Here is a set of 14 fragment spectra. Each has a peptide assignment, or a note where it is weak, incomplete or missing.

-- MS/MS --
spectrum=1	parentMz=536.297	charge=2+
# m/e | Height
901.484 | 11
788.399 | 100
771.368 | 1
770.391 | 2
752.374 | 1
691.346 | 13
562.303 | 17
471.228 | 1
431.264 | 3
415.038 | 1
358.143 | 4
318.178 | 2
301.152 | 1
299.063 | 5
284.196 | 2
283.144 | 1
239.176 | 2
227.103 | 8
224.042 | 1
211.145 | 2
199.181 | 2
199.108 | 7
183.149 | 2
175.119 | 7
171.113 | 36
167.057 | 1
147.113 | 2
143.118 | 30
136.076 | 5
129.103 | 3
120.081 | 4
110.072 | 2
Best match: AVLPEMIE[Methyl]R
Confidence: 0.90
Chemical formula: C47H82N12O14S | Order not shown by the fragments: A1-V2
Assignments:
y1	175.119
y2	318.178
y3	431.264
y4	562.303
y5	691.346
y6	788.399
y7	901.484
b2	171.113
b3	284.196
y2-NH3	301.152
y6-H2O	770.391
y6-NH3	771.368
a2	143.118
int. LP-CO	183.149
int. PE-CO	199.108
int. LP	211.145
int. PE	227.103
int. PEM	358.143
int. LPEM	471.228

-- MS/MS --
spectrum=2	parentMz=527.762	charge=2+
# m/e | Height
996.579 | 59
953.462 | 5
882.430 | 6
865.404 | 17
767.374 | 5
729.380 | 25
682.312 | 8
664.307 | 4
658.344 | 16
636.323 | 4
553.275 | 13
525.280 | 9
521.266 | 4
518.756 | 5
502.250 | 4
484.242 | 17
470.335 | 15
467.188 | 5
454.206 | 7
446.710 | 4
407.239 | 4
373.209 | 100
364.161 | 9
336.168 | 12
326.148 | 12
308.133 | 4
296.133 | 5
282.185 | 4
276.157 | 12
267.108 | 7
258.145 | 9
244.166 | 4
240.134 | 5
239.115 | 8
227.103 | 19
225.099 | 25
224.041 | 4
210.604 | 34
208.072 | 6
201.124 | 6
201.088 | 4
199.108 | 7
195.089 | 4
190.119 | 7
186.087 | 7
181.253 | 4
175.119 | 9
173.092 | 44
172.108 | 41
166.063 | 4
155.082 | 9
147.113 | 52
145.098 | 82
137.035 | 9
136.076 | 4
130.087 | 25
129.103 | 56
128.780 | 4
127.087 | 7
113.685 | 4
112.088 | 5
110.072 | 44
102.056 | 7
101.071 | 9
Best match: TAH[Oxidation]AGVEPEK
Confidence: 0.90
Chemical formula: C44H71N13O17 | Order not shown by the fragments: none
Assignments:
y1	147.113
y2	276.157
y3	373.209
y4	502.250
y6	658.344
y7	729.380
y8	882.430
y9	953.462
b2	173.092
b3	326.148
b5	454.206
b6	553.275
b7	682.312
y1-H2O	129.103
y1-NH3	130.087
y2-H2O	258.145
y4-H2O	484.242
y8-NH3	865.404
b2-H2O	155.082
b3-H2O	308.133
b7-H2O	664.307
a2	145.098
a6	525.280
p-H2O++	518.756
int. EP-CO	199.108
int. AH[Oxidation]	225.099
int. EP	227.103
imm E	102.056
imm H	110.072

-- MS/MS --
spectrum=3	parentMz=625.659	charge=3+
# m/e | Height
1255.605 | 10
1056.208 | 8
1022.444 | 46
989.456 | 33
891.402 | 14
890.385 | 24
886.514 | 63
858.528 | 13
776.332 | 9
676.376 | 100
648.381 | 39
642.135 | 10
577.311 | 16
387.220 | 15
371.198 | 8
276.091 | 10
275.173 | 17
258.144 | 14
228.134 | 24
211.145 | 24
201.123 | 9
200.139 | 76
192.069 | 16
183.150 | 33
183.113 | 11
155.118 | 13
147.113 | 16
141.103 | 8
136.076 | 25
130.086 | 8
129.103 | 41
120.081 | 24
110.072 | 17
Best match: YRISGVPIVNNEE[Methyl]DQK
Confidence: 0.35
Runners-up: YRISGVPIVNNE[Methyl]EDQK - 0.35; YRISGVPIVNNEED[Methyl]QK - 0.20
Assignments (top candidate):
y1	147.113
y2	275.173
y6	776.332
y7	890.385
y8	989.456
b5	577.311
b6	676.376
b7++	387.220
b8	886.514
y1-H2O	129.103
y1-NH3	130.086
y2-NH3	258.144
a6	648.381
int. IS-H2O	183.113
int. PI-CO	183.150
int. IS	201.123
int. PI	211.145
imm Y	136.076

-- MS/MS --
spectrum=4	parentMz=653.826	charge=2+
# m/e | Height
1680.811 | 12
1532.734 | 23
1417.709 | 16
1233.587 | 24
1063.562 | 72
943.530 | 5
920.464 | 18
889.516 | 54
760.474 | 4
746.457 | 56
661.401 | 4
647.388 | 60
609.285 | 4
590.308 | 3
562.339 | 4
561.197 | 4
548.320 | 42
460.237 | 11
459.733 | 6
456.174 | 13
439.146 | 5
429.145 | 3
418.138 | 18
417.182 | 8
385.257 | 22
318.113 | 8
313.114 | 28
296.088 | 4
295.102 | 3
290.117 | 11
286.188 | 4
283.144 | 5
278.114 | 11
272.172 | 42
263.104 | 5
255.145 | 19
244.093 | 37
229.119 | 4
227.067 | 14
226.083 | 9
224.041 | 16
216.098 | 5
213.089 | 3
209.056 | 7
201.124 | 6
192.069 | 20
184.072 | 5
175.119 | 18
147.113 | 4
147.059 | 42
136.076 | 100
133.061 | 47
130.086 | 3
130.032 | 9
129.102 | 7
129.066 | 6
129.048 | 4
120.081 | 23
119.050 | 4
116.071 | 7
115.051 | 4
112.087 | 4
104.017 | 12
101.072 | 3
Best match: DQC[+71.0371]E[+14.0157]VVYLPR
Confidence: 0.40
Assignments:
y1	175.119
y2	272.172
y3	385.257
y4	548.320
y5	647.388
y6	746.457
y7	889.516
y8	1063.562
b2	244.093
b3	418.138
b4	561.197
y2-NH3	255.145
b2-H2O	226.083
b2-NH3	227.067
a2	216.098
int. C[+71.0371]E[+14.0157]-CO	290.117
int. C[+71.0371]E[+14.0157]	318.113
int. C[+71.0371]E[+14.0157]V	417.182
imm Q	101.072
imm R-NH3	112.087
imm Y	136.076

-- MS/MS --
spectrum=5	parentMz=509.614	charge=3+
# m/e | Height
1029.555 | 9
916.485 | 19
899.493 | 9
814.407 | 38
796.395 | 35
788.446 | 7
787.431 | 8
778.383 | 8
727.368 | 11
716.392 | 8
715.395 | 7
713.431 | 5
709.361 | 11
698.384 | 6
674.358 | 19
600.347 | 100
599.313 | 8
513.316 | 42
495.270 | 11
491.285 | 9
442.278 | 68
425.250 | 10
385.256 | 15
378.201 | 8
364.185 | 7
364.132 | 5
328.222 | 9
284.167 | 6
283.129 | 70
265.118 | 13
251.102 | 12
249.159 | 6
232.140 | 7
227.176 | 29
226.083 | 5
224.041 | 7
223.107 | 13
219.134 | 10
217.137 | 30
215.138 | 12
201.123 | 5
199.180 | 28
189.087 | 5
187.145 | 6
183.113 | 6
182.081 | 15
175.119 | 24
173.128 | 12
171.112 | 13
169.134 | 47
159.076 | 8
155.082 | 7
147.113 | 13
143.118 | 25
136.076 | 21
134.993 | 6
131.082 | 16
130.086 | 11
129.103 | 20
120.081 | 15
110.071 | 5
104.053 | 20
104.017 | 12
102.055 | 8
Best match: ENIRVN[Deamidated]SISAGPIR
Confidence: 0.95
Chemical formula: C64H111N21O22 | Order not shown by the fragments: E1-N6, P12-I13
Assignments:
y1	175.119
y3	385.256
y4	442.278
y5	513.316
y6	600.347
y7	713.431
b6	727.368
b7	814.407
y4-NH3	425.250
b2-H2O	226.083
b4-H2O	495.270
b6-H2O	709.361
b7-H2O	796.395
a1	102.055

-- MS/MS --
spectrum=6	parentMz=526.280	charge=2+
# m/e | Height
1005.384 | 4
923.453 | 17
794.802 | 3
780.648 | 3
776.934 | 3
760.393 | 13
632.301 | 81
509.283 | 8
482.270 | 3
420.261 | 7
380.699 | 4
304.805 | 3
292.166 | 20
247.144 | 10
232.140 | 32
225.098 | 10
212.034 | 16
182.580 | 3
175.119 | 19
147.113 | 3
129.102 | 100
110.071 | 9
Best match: KYKPTSN[Deamidated]GR
Confidence: 0.95
Chemical formula: C45H74N14O15 | Order not shown by the fragments: P4-N7
Assignments:
y1	175.119
y2	232.140
y6	632.301
y7	760.393
y7++	380.699
y8	923.453
b2	292.166
b3	420.261

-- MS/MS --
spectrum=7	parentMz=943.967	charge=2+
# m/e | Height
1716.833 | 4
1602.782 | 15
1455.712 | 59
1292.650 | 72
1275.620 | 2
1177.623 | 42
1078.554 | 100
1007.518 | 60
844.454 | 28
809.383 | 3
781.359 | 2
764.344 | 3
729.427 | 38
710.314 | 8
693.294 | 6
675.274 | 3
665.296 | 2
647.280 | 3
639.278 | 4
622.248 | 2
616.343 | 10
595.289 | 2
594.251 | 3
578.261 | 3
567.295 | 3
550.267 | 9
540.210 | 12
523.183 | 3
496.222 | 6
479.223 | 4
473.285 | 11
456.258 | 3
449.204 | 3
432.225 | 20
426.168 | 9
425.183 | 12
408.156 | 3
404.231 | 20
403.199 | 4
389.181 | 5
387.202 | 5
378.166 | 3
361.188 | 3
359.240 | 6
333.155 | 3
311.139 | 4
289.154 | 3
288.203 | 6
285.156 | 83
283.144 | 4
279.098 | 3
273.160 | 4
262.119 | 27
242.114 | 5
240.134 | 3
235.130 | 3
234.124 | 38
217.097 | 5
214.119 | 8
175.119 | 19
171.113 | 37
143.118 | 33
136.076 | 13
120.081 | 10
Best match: AVNFYDVAYDLE[Methyl]NALR
Confidence: 0.90
Chemical formula: C86H127N21O27 | Order not shown by the fragments: A1-V2
Assignments:
y1	175.119
y2	288.203
y3	359.240
y4	473.285
y5	616.343
y6	729.427
y7	844.454
y8	1007.518
y9	1078.554
y10	1177.623
y11	1292.650
y12	1455.712
y13	1602.782
y14	1716.833
b2	171.113
b3	285.156
b4	432.225
b5	595.289
b6	710.314
b7	809.383
y4-NH3	456.258
y11-NH3	1275.620
b5-NH3	578.261
b6-NH3	693.294
a2	143.118
a4	404.231
a5	567.295
int. VN	214.119
int. NF-CO	234.124
int. NF	262.119
int. YD	279.098
int. FY-CO	283.144
int. FY	311.139
int. VNF	361.188
int. YDV	378.166
int. NFY	425.183
int. FYD	426.168
int. YDVA	449.204
int. NFYD	540.210
imm F	120.081
imm Y	136.076

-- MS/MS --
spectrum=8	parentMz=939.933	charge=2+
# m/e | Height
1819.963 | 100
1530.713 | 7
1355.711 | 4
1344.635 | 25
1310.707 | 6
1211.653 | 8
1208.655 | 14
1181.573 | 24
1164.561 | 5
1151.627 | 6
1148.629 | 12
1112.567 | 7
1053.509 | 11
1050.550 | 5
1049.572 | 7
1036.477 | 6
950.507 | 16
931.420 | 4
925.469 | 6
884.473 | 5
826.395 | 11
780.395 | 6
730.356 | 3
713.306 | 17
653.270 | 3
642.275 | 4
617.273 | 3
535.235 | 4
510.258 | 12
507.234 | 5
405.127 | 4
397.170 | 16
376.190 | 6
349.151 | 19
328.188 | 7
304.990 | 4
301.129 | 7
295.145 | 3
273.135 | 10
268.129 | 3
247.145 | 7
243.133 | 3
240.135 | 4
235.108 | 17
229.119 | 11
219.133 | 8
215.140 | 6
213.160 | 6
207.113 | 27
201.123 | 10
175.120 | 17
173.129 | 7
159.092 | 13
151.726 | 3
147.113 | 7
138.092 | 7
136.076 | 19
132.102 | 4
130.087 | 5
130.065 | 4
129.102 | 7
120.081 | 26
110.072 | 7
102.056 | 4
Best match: SFNWYQQVIATNGESL and a sodium ion in place of a proton (+21.982 Da), position not fixed by the fragments
Confidence: 0.45
Runners-up: SFNWYQQVIATNGESI and a sodium ion in place of a proton (+21.982 Da), position not fixed by the fragments - 0.45
Assignments (top candidate):
y1	132.102
y2	219.133
y6	642.275
y7	713.306
y8	826.395
y9	925.469
y10	1053.509
y11	1181.573
y12	1344.635
y13	1530.713
b2	235.108
b3	349.151
b4	535.235
y2-H2O	201.123
y10-NH3	1036.477
y11-NH3	1164.561
a2	207.113
a4	507.234
p-NH3++	931.420
int. VI	213.160
int. NW-CO	273.135
int. NW	301.129
imm F	120.081
imm Y	136.076
imm W	159.092

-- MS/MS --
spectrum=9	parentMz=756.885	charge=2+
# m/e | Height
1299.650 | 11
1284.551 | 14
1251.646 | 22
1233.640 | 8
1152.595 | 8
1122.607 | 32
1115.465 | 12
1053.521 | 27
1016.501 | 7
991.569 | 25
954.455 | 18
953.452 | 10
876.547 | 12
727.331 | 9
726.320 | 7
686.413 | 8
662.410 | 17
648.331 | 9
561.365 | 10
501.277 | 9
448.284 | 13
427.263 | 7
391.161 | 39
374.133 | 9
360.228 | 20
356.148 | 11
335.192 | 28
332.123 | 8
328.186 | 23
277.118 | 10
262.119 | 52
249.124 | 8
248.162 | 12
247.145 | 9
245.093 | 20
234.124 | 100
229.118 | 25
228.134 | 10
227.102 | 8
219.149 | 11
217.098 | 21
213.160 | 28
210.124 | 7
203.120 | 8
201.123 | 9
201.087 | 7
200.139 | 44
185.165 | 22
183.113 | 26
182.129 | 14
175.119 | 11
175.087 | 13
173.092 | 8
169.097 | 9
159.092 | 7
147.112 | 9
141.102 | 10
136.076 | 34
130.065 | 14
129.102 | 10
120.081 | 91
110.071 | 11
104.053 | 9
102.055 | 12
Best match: no reliable match

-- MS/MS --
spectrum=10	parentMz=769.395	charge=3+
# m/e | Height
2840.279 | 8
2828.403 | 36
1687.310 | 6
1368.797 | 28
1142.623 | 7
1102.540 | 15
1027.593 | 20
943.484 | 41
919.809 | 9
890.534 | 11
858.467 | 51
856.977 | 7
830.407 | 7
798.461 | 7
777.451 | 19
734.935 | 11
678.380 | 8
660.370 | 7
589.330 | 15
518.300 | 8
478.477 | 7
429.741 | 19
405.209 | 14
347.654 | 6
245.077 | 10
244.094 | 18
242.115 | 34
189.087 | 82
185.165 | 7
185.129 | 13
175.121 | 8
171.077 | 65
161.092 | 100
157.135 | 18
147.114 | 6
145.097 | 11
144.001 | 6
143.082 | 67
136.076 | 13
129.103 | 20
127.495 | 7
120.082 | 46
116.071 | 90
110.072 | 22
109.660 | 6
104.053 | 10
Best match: ALMTNAEVIIM[Oxidation]DEPTAALTER with an M+1 precursor
Confidence: 0.90
Chemical formula: C97H165N25O35S2 | Order not shown by the fragments: A1-L2, M3-V8, I10-M11, D12-E13, P14-T15, T19-E20
Assignments:
y1	175.121
y3	405.209
y4	518.300
y5	589.330
y6	660.370
y8	858.467
y8++	429.741
y10	1102.540
b2	185.129
b8	830.407
b9	943.484
a2	157.135
imm M	104.053

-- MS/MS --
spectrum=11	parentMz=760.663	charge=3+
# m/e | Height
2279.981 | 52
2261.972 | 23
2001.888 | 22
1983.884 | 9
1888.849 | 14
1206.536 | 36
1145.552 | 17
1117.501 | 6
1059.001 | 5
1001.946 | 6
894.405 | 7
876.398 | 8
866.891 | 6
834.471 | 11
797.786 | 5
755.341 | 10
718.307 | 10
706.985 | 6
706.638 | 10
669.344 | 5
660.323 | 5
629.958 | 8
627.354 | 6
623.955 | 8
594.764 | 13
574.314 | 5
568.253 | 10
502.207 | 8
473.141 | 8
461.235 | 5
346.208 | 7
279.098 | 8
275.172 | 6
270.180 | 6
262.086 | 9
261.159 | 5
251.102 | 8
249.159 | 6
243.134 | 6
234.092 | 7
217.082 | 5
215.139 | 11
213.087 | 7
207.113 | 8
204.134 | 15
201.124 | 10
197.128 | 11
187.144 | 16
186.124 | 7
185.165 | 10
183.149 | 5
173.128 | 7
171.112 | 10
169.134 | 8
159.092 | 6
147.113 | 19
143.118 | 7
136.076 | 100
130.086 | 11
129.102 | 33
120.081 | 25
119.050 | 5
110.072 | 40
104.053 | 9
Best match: YDGGHDFDLDSSVFLLDAAGK + a calcium ion in place of two protons (+37.947 Da) (site open)
Confidence: 0.40
Assignments:
y1	147.113
y2	204.134
y3	275.172
y4	346.208
y5	461.235
y6	574.314
y8	834.471
y19	2001.888
b2	279.098
y1-H2O	129.102
y1-NH3	130.086
y2-H2O	186.124
y16-H2O++	866.891
y19-H2O	1983.884
a2	251.102
p	2279.981
imm H	110.072
imm F	120.081
imm Y	136.076

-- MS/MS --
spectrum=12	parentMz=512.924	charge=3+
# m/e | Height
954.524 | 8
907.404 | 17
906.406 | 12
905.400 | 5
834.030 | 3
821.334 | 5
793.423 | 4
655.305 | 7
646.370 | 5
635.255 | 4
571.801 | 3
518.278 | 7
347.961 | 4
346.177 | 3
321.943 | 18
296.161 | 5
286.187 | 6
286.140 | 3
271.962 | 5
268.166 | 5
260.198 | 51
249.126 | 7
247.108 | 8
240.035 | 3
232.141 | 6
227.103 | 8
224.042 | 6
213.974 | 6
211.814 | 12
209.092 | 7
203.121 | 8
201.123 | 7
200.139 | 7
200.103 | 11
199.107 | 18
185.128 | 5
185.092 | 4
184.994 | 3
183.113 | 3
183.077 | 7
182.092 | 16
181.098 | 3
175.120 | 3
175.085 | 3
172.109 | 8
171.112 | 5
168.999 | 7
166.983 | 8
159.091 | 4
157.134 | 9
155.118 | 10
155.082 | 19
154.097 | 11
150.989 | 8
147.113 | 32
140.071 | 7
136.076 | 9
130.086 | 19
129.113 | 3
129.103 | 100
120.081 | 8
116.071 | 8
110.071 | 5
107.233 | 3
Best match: QAIGSTDAM[Oxidation]KE[Methyl]DLK
Confidence: 0.25
Runners-up: QAIGSTDAM[Oxidation]KED[Methyl]LK - 0.15
Assignments (top candidate):
y1	147.113
y2	260.198
y4	518.278
y5	646.370
y6	793.423
b2	200.103
y1-H2O	129.103
y1-NH3	130.086
b2-H2O	182.092
b2-NH3	183.077
b3-NH3	296.161
b7-H2O	655.305
a2	172.109

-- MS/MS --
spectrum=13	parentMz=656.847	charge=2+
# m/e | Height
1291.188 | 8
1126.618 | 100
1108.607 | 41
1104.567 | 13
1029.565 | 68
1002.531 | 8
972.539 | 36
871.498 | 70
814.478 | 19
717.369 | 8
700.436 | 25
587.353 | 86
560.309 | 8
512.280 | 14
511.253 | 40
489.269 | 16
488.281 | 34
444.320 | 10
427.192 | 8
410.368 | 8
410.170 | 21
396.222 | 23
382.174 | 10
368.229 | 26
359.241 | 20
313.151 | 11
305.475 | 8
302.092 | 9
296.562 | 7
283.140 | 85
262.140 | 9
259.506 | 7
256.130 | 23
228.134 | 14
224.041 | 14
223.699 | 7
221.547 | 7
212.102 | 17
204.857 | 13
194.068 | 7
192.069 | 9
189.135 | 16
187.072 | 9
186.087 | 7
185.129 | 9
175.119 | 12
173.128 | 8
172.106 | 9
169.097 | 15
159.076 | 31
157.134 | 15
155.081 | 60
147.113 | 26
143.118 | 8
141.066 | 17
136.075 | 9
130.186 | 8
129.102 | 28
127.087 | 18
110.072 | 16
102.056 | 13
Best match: GEPGTGNIVEAVR[Methyl]
Confidence: 0.75
Runners-up: GEPGTGNIVE[Methyl]AVR - 0.10
Assignments (top candidate):
y1	189.135
y3	359.241
y4	488.281
y5	587.353
y6	700.436
y7	814.478
y8	871.498
y9	972.539
y10	1029.565
y11	1126.618
b2	187.072
y1-NH3	172.106
y11-H2O	1108.607
a2	159.076
a3	256.130
int. PG-CO	127.087
int. PG	155.081
int. NI	228.134
int. PGTG	313.151
int. PGTGN	427.192
imm E	102.056

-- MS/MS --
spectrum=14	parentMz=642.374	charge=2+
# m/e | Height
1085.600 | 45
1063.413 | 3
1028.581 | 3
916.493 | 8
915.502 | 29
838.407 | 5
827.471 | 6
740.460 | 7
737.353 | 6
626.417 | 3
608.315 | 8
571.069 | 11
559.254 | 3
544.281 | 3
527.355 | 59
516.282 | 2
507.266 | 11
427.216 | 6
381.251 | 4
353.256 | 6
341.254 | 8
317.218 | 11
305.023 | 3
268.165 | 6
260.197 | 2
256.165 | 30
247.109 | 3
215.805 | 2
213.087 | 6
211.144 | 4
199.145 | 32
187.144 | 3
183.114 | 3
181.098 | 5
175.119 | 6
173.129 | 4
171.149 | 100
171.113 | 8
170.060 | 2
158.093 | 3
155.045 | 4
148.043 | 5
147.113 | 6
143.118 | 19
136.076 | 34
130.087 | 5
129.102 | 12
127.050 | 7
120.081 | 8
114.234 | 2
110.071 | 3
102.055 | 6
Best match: VVGLC[+71.0371]N[+0.9840]VPIGIK
Confidence: 0.90
Assignments:
y1	147.113
y2	260.197
y3	317.218
y5	527.355
y6	626.417
y8	915.502
y9	1028.581
y10	1085.600
b2	199.145
b3	256.165
y1-H2O	129.102
y1-NH3	130.087
a2	171.149
int. GL-CO	143.118
int. GL	171.113
int. PI	211.144
int. PIG	268.165
int. PIGI	381.251

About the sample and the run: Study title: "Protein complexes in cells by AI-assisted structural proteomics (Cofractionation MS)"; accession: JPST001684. The origin of the sample is Bacillus subtilis subsp. subtilis str. 168. Proteins were digested with trypsin. Mass spectrometer used: Q Exactive.